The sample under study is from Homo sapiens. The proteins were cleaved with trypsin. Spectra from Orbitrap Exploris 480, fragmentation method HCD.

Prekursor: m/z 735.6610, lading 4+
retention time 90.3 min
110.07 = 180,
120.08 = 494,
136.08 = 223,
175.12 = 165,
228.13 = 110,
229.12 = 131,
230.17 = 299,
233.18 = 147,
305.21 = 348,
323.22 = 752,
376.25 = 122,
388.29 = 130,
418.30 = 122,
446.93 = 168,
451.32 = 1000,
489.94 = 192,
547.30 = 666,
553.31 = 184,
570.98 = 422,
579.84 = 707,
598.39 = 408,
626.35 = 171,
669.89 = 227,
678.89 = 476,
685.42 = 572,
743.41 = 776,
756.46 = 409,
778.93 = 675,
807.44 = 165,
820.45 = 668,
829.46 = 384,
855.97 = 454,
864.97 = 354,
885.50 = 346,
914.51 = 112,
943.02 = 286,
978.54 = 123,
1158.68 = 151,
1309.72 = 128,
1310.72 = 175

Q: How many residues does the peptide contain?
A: Residues: 23.

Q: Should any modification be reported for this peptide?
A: Yes. Reportable: a TMTpro tag on the N-terminus and a TMTpro tag on K23.

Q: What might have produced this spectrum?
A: (tmtpro)-RLAPITSDPTEATAVGAVEASFK(tmtpro)
Confidence in the match: high, 99%
Alternative assignments: none close

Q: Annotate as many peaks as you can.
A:
120.08  imm(F)
228.13  int AVG
229.12  int VE
305.21  tag ion
323.22  b3 2+
451.32  y1
579.84  b8 2+
598.39  y2
669.89  b10-H2O 2+
678.89  b10 2+
685.42  y3
743.41  b11 2+
756.46  y4
778.93  b12 2+
820.45  b13-H2O 2+
829.46  b13 2+
855.97  b14-H2O 2+
864.97  b14 2+
885.50  y5
914.51  b15 2+
943.02  b16 2+
978.54  b17 2+
1158.68  b8

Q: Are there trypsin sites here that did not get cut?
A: The missed-cleavage count is 1, with no cut after R1.

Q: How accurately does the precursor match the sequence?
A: The deviation from the calculated m/z of 735.6638 is -3.8 ppm.